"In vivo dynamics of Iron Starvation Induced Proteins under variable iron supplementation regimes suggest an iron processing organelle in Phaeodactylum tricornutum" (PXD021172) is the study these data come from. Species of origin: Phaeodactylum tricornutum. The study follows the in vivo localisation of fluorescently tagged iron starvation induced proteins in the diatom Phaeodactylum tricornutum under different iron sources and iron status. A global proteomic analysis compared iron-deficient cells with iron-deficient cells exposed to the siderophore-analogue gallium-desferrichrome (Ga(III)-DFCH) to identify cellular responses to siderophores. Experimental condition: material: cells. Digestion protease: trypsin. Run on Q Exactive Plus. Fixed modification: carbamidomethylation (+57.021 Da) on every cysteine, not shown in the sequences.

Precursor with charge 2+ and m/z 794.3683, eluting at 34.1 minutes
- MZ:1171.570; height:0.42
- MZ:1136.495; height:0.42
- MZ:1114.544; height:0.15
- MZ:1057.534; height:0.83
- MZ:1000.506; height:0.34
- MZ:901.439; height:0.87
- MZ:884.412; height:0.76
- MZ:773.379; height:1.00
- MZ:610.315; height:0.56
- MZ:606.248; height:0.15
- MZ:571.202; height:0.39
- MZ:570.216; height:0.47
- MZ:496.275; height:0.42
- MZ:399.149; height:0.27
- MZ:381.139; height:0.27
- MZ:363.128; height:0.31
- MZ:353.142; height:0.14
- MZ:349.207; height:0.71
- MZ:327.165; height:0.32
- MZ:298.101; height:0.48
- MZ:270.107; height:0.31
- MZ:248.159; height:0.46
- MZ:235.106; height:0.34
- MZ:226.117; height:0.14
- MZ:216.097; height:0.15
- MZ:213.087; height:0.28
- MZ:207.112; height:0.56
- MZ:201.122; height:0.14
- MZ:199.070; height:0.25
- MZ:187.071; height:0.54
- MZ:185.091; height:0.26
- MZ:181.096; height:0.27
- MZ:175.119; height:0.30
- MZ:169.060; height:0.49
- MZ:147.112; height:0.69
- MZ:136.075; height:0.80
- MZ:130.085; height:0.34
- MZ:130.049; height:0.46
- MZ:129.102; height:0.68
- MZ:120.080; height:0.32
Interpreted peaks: {"147.112": "y1", "248.159": "y2", "349.207": "y3", "496.275": "y4", "610.315": "y5", "773.379": "y6", "901.439": "y7", "1000.506": "y8", "1057.534": "y9", "1171.570": "y10", "187.071": "b2", "129.102": "y1-H2O", "130.085": "y1-NH3", "884.412": "y7-NH3", "169.060": "b2-H2O", "298.101": "b3-H2O", "399.149": "b4-H2O", "570.216": "b6-H2O", "571.202": "b6-NH3", "216.097": "int(TN)", "120.080": "immonium F", "136.075": "immonium Y"}
Top candidate: EGETNGVQYNFTTK
Probability correct: 99%
Alternative assignments: none
Modified residues: none; Bonds covered: 11 of 13; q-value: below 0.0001; Observed mass: 1586.722 Da; Residues the ladder does not order: E1-G2, E3-T4